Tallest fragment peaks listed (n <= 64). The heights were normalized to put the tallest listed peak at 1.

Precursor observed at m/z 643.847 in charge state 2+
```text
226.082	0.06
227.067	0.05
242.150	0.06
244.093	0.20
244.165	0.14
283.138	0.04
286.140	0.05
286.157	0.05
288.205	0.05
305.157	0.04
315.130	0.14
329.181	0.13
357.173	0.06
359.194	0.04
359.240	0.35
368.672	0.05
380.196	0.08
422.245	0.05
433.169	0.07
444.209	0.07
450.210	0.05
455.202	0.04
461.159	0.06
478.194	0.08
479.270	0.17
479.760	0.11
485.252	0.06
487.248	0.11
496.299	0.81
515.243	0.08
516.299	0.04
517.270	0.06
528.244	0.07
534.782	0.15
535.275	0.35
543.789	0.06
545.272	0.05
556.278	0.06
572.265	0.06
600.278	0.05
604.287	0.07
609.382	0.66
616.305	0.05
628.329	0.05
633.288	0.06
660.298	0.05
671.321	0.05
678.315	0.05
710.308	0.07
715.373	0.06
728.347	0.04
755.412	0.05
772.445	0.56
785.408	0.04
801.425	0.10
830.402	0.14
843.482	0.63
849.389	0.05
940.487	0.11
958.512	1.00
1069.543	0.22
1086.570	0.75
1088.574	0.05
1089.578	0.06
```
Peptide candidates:
1. SIQDAYIHAIR (confidence 0.99)
Modifications: none; Formula: C57H91N17O17; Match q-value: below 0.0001; Neutral mass: 1285.679 Da; Order not fixed by the main ion series: S1-I2, I10-R11
Interpreted peaks:
```text
226.082	0.06 <none>
227.067	0.05 <none>
242.150	0.06 <IQ internal>
244.093	0.20 <QD internal>
244.165	0.14 <none>
283.138	0.04 <none>
286.140	0.05 <none>
286.157	0.05 <none>
288.205	0.05 <y2>
305.157	0.04 <none>
315.130	0.14 <QDA internal>
329.181	0.13 <b3>
357.173	0.06 <none>
359.194	0.04 <none>
359.240	0.35 <y3>
368.672	0.05 <none>
380.196	0.08 <none>
422.245	0.05 <y7++>
433.169	0.07 <none>
444.209	0.07 <b4>
450.210	0.05 <none>
455.202	0.04 <none>
461.159	0.06 <none>
478.194	0.08 <QDAY internal>
479.270	0.17 <y4-NH3>
479.760	0.11 <y8++>
485.252	0.06 <AYIH internal>
487.248	0.11 <a5>
496.299	0.81 <y4>
515.243	0.08 <b5>
516.299	0.04 <none>
517.270	0.06 <none>
528.244	0.07 <none>
534.782	0.15 <y9-H2O++>
535.275	0.35 <y9-NH3++>
543.789	0.06 <y9++>
545.272	0.05 <none>
556.278	0.06 <none>
572.265	0.06 <none>
600.278	0.05 <none>
604.287	0.07 <none>
609.382	0.66 <y5>
616.305	0.05 <none>
628.329	0.05 <none>
633.288	0.06 <none>
660.298	0.05 <b6-H2O>
671.321	0.05 <none>
678.315	0.05 <b6>
710.308	0.07 <none>
715.373	0.06 <none>
728.347	0.04 <none>
755.412	0.05 <none>
772.445	0.56 <y6>
785.408	0.04 <none>
801.425	0.10 <none>
830.402	0.14 <none>
843.482	0.63 <y7>
849.389	0.05 <none>
940.487	0.11 <none>
958.512	1.00 <y8>
1069.543	0.22 <y9-NH3>
1086.570	0.75 <y9>
1088.574	0.05 <none>
1089.578	0.06 <none>
```

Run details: The sample was prepared from Arabidopsis thaliana. Recorded for this sample: extract: IgG bead affinity purification, in-gel tryptic digest. Digestion: trypsin. MS used: maXis.